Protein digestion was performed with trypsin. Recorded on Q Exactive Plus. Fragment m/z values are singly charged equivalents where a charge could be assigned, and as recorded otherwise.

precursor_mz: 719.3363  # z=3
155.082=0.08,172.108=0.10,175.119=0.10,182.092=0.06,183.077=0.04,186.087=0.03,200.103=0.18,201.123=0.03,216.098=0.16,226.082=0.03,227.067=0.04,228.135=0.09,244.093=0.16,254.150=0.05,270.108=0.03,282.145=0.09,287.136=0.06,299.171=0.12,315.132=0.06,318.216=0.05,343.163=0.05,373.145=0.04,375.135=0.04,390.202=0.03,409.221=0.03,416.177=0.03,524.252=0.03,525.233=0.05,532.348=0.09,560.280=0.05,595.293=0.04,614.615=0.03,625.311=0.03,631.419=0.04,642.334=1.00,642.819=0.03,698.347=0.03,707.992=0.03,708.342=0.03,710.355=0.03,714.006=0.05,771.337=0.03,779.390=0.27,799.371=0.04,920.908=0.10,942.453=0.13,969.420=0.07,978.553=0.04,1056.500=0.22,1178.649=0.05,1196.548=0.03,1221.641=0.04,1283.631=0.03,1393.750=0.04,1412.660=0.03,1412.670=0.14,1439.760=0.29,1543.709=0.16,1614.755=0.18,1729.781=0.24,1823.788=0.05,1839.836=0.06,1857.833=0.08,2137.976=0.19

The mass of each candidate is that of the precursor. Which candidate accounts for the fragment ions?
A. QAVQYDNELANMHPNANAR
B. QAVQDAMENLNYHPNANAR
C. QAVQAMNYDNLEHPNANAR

Result: B, QAVQDAMENLNYHPNANAR. Count of matched b and y ions: 8 for A, 14 for B and 8 for C.

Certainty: 99%
Annotation:
- 172.11: a2
- 175.12: y1
- 182.09: b2-H2O
- 183.08: b2-NH3
- 186.09: NA internal
- 200.10: b2
- 216.10: QD-CO internal
- 228.14: VQ internal
- 244.09: QD internal
- 282.15: b3-NH3
- 299.17: b3
- 315.13: QDA internal
- 343.16: VQD internal
- 375.14: MEN internal
- 390.20: y7++
- 409.22: b4-H2O
- 524.25: b5-H2O
- 525.23: b5-NH3
- 595.29: b6-H2O
- 625.31: y6-NH3
- 642.33: y6
- 779.39: y7
- 799.37: y14-NH3++
- 920.91: y16-NH3++
- 942.45: y8
- 969.42: b9-H2O
- 1056.50: y9
- 1196.55: b11-H2O
- 1283.63: y11
- 1412.67: y12
- 1543.71: y13
- 1614.76: y14
- 1729.78: y15
- 1839.84: y16-H2O
- 1857.83: y16